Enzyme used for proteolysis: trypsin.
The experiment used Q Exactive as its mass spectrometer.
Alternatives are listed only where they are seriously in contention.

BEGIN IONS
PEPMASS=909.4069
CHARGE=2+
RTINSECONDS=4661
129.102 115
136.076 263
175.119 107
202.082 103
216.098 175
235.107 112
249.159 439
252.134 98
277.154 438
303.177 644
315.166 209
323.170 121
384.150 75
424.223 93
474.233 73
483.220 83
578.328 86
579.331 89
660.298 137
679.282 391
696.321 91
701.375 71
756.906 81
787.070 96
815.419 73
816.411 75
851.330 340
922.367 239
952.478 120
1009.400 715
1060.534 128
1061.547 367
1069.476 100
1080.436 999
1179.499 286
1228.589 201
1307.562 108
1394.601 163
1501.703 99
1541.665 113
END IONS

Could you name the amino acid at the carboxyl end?
Arginine (R).

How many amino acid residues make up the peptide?
Peptide length = 16 residues.

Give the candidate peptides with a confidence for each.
{"YLFSQVASAGDTC(+57.02)DQR": "near certain, 99%"}

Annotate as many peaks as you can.
imm(Y) 136.076, y1 175.119, internal SQ 216.098, internal FS 235.107, a2 249.159, b2 277.154, y2 303.177, internal SQV 315.166, b3 424.223, y5 679.282, y7 851.330, y8 922.367, y9 1009.400, y10 1080.436, y11 1179.499, y12 1307.562, y13 1394.601, y14 1541.665